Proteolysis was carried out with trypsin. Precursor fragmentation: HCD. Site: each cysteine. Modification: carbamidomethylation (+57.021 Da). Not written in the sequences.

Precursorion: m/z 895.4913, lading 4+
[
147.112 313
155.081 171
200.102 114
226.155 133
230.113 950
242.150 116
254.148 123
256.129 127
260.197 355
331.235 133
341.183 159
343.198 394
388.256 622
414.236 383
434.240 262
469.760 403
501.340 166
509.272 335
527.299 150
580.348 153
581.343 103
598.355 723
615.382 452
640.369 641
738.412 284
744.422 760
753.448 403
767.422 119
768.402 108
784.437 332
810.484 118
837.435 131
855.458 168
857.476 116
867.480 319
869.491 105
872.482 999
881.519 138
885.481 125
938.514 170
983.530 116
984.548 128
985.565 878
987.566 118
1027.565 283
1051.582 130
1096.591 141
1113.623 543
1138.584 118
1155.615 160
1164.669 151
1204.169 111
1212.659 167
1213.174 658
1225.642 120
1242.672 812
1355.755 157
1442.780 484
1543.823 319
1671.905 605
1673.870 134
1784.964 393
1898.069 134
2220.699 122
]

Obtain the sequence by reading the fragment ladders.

The precursor appears at m/z 895.4913 with charge 4+; its neutral mass is 3577.936 Da.

Beginning at water plus a proton (19.018), read the y ions from the C-terminus:
y1 147.112: +128.094 = K
y2 260.197: +113.085 = L/I
y3 331.235: +71.038 = A
y4 388.256: +57.021 = G
y5 501.340: +113.084 = L/I
y6 615.382: +114.042 = N
y7 744.422: +129.040 = E
y8 872.482: +128.060 = Q
y9 985.565: +113.083 = L/I
y10 1113.623: +128.058 = Q
y11 1242.672: +129.049 = E
y12 1355.755: +113.083 = L/I
y13 1442.780: +87.025 = S
y14 1543.823: +101.043 = T
y ion 1784.964: +241.141 = a gap consistent with L/I + Q
Delta (MH+ - last y): 1793.98 = an open gap

b fragments, read from the N-terminus, starting with one proton (1.007):
b2 230.113: +229.106 = a gap consistent with Q + T
b3 343.198: +113.085 = L/I
b4 414.236: +71.038 = A
b6 598.355: +184.119 = a gap consistent with A + L/I
b7 784.437: +186.082 = W
b8 885.481: +101.044 = T
b10 1027.565: +142.084 = maybe A + A
b11 1155.615: +128.050 = Q

b 1155.615 plus y 1784.964 differs from the neutral mass plus two protons by 639.37 = an open gap

Sequence with mass gaps: <gap 229.106>LA<gap 184.119>WT<gap 142.084>Q<gap 639.37><gap 241.141>TSLEQLQENLGALK. L = Leu or Ile.

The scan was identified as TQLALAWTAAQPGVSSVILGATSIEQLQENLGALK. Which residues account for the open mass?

Gap 229.106 -> TQ (229.106)
Gap 184.119 -> LA (184.121)
Gap 142.084 -> AA (142.074)
Gap 639.37 -> PGVSSVI (639.359)
Gap 241.141 -> LGA (241.143)
The whole peptide comes to 3577.936 Da, against 3577.936 measured.

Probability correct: 0.99
Peak labels:
y1 147.11
int PG 155.08
int AQ 200.10
b2 230.11
int QL 242.15
int PGV 254.15
y2 260.20
y3 331.24
int PGVS 341.18
b3 343.20
y4 388.26
b4 414.24
y5 501.34
b6-H2O 580.35
b6 598.36
y6 615.38
y7 744.42
b7 784.44
y8-NH3 855.46
b8-H2O 867.48
y8 872.48
b8 885.48
b9-H2O 938.51
y9 985.57
b10 1027.57
y10-NH3 1096.59
y10 1113.62
b11-NH3 1138.58
b11 1155.62
y24-NH3 2+ 1204.17
y24 2+ 1212.66
y11-NH3 1225.64
y11 1242.67
y12 1355.76
y13 1442.78
y14 1543.82
y16 1671.91
y17 1784.96
y18 1898.07